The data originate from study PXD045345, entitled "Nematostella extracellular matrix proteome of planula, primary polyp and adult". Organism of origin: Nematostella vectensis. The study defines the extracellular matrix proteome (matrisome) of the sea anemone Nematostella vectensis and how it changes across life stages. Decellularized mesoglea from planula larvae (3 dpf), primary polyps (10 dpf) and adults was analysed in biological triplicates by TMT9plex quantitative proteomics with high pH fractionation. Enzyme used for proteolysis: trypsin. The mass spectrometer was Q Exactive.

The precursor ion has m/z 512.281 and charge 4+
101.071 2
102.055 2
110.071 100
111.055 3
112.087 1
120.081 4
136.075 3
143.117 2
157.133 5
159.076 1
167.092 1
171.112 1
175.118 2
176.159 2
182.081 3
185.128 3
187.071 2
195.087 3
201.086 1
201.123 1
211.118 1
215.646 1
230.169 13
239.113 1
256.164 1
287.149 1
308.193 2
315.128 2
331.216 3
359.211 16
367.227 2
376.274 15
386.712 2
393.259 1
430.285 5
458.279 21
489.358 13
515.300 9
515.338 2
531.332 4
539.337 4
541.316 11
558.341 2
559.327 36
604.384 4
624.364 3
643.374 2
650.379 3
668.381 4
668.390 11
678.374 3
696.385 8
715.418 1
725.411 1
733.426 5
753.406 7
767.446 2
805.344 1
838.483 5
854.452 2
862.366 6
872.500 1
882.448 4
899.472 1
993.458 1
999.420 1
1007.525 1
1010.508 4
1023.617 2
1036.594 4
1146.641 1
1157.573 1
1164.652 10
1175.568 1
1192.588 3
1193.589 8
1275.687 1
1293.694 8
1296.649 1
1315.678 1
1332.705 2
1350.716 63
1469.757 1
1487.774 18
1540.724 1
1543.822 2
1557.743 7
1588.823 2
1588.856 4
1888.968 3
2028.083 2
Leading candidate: [TMT6plex]-EVTHGEQFREDLK[TMT6plex], probability 99%
Explained intensity: 80%; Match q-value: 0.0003; Protein: Protein transport protein Sec24C (NEMVEDRAFT_v1g103120, A7S3D9); Protein positions: 567-579; Species: Nematostella vectensis; Residues the ladder does not order: none
Peak assignments:
* 376.274 = y1
* 489.358 = y2
* 604.384 = y3
* 733.426 = y4
* 1036.594 = y6
* 1164.652 = y7
* 1293.694 = y8
* 1350.716 = y9
* 1487.774 = y10
* 1588.823 = y11
* 359.211 = b1
* 458.279 = b2
* 559.327 = b3
* 696.385 = b4
* 753.406 = b5
* 882.448 = b6
* 1010.508 = b7
* 1157.573 = b8
* 1557.743 = b11
* 715.418 = y4-H2O
* 872.500 = y5-NH3
* 1146.641 = y7-H2O
* 1275.687 = y8-H2O
* 1332.705 = y9-H2O
* 1469.757 = y10-H2O
* 541.316 = b3-H2O
* 678.374 = b4-H2O
* 1296.649 = b9-NH3
* 1540.724 = b11-NH3
* 331.216 = a1
* 430.285 = a2
* 531.332 = a3
* 668.390 = a4
* 725.411 = a5
* 854.452 = a6
* 159.076 = internal GE-CO
* 167.092 = internal HG-CO
* 187.071 = internal GE
* 195.087 = internal HG
* 201.123 = internal VT
* 211.118 = internal TH-CO
* 239.113 = internal TH
* 315.128 = internal GEQ
* 101.071 = immonium Q
* 102.055 = immonium E
* 110.071 = immonium H
* 112.087 = immonium R-NH3
* 120.081 = immonium F
* 230.169 = intact tag